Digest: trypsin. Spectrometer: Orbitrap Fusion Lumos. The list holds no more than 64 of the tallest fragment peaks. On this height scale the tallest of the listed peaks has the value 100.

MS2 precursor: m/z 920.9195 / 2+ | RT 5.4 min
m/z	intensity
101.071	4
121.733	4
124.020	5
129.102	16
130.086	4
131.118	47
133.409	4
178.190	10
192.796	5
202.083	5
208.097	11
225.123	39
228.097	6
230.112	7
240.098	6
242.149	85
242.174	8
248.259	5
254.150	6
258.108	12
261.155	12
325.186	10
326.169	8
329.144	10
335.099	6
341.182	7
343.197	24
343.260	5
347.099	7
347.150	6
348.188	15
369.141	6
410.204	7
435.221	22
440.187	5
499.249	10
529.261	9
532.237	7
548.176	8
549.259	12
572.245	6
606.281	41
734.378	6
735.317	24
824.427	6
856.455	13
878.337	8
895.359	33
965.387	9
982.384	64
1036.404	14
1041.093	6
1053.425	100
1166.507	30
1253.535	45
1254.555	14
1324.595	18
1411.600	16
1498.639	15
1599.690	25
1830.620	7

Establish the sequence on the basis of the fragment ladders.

The precursor appears at m/z 920.9195 with charge 2+; its neutral mass is 1839.824 Da.

The y series is read from the C-terminus and starts from water plus a proton (19.018):
y2 261.155: +242.137 = a gap consistent with E + L/I, or K + N
y3 348.188: +87.033 = S
y4 435.221: +87.033 = S
y5 549.259: +114.038 = N
y6 606.281: +57.022 = G
y7 735.317: +129.036 = E
y8 895.359: +160.042 = C(+57.02)
y9 982.384: +87.025 = S
y10 1053.425: +71.041 = A
y11 1166.507: +113.082 = L/I
y12 1253.535: +87.028 = S
y14 1411.600: +158.065 = a gap consistent with A + S, or G + T
y15 1498.639: +87.039 = S
y16 1599.690: +101.051 = T
The whole peptide (MH+) lies 241.14 above the last y ion, matching a gap consistent with L/I + Q

b-ion ladder, read starting at the N-terminus, from a single proton (1.007):
b2 242.149: +241.142 = a gap consistent with L/I + Q
b3 343.197: +101.048 = T

Result: [241.142 Da]TS[158.065 Da]SLASC[Carbamidomethyl]EGNSS[242.137 Da], incomplete where a mass is shown. L stands for leucine or isoleucine, which have the same mass.

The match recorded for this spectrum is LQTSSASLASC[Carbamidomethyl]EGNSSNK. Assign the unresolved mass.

LQ accounts for the 241.142 gap (calc. 241.143).
SA accounts for the 158.065 gap (calc. 158.069).
NK accounts for the 242.137 gap (calc. 242.138).
The peptide's calculated mass is 1839.827 Da.

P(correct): 0.99
Marked peaks:
* 101.071 = Q immonium
* 129.102 = y1-H2O
* 130.086 = y1-NH3
* 202.083 = internal-NS
* 225.123 = b2-NH3
* 230.112 = internal-QT
* 242.149 = b2
* 261.155 = y2
* 325.186 = b3-H2O
* 326.169 = b3-NH3
* 343.197 = b3
* 347.099 = internal-C[Carbamidomethyl]EG
* 348.188 = y3
* 435.221 = y4
* 499.249 = b5-H2O
* 532.237 = y5-NH3
* 549.259 = y5
* 606.281 = y6
* 735.317 = y7
* 878.337 = y8-NH3
* 895.359 = y8
* 982.384 = y9
* 1036.404 = y10-NH3
* 1053.425 = y10
* 1166.507 = y11
* 1253.535 = y12
* 1324.595 = y13
* 1411.600 = y14
* 1498.639 = y15
* 1599.690 = y16